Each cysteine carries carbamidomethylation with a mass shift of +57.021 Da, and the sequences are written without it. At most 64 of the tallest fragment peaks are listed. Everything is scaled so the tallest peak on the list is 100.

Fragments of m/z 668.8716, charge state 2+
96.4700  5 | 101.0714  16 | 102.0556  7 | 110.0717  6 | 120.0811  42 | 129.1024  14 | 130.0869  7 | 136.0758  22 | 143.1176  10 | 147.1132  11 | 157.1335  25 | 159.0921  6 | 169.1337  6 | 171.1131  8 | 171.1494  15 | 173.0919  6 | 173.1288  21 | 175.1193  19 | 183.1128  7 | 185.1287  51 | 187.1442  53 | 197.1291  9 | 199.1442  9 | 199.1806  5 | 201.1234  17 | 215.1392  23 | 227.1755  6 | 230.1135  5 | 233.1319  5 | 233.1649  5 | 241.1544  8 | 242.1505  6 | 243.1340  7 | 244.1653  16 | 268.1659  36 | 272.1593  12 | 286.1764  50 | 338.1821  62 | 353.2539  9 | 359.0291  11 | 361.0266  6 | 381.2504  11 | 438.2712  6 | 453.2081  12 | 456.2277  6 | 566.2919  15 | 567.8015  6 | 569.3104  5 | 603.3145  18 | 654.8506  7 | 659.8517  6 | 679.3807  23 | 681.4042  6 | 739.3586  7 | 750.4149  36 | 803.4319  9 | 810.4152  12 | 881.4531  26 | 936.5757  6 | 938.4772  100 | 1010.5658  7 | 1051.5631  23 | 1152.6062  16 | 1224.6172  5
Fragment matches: 175.1193 y1, 338.1821 y2, 453.2081 y3, 566.2919 y4, 679.3807 y5, 750.4149 y6, 881.4531 y7, 938.4772 y8, 1051.5631 y9, 1152.6062 y10, 185.1287 b2, 286.1764 b3, 567.8015 y10-H2O++, 603.3145 y11-H2O++, 268.1659 b3-H2O, 381.2504 b4-H2O, 438.2712 b5-H2O, 569.3104 b6-H2O, 157.1335 a2, 143.1176 internal LG-CO, 171.1131 internal LG, 173.0919 internal AT, 187.1442 internal TL-CO, 197.1291 internal TL-H2O, 199.1806 internal II-CO, 215.1392 internal TL, 227.1755 internal II, 272.1593 internal TLG, 136.0758 imm. Y
Possible peptides: {"LATLGMAIIDYR": 0.99}
Formula: C60H101N15O17S
Calculated mass: 1335.7221 Da
Cleavages seen: 10 of 11
Protein: Clu-1 (WBGene00090492, A0A2A6BQ33)
Residues: 495-506
Neutral mass: 1335.729 Da
Order not fixed by the main ion series: L1-A2

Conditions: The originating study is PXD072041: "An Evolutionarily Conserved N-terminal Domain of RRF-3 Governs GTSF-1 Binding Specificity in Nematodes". Species listed for the study: Caenorhabditis briggsae and Pristionchus pacificus. Conditions of this sample: material: whole animals (gravid adults); genotype: wild type; treatment: IgG control (rabbit IgG); time: adult; extract: immunoprecipitation. Proteolysis: trypsin. Which instrument and fragmentation? Q Exactive Plus and HCD.